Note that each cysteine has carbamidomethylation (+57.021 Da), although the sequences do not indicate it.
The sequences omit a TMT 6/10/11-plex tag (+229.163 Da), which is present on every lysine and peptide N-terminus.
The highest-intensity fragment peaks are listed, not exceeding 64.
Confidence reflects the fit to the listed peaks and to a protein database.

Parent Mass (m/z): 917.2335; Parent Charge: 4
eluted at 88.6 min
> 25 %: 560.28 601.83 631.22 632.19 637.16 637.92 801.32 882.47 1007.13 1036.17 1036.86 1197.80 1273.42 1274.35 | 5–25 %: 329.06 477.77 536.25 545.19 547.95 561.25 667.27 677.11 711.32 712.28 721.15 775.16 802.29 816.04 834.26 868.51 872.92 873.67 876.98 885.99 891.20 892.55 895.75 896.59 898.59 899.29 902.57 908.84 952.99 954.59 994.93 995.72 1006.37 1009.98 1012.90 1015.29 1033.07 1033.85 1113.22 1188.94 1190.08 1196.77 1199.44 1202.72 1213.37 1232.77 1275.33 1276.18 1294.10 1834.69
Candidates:
1. AECPDSTVLAPACPAPSEVTISPAVATIAPSK	0.90
Calculated mass: 3664.9098 Da
Precursor error: -1.3 ppm
Intensity explained: 37%
Backbone bonds with an ion: 8 of 31
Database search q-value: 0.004
Measured neutral mass: 3664.905 Da
Fragment ions: y3 = 560.28; y4 = 631.22; y8 = 1015.29; y20(2+) = 1113.22; y22(2+) = 1196.77; y23(2+) = 1232.77; b8(2+) = 545.19; b9(2+) = 601.83; b10 = 1273.42; b10(2+) = 637.16; b13(2+) = 801.32; y7-H2O = 898.59; y7-NH3 = 899.29; y19(2+) or b18-H2O(2+) = 1033.07; y3 13C = 561.25; y4 13C = 632.19

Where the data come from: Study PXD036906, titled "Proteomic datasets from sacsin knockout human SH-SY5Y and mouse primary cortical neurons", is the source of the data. The sample derives from Mus musculus. Peptides were produced with trypsin as the protease. The fragments were produced by CID. Fragment m/z values are accurate only to about 0.5.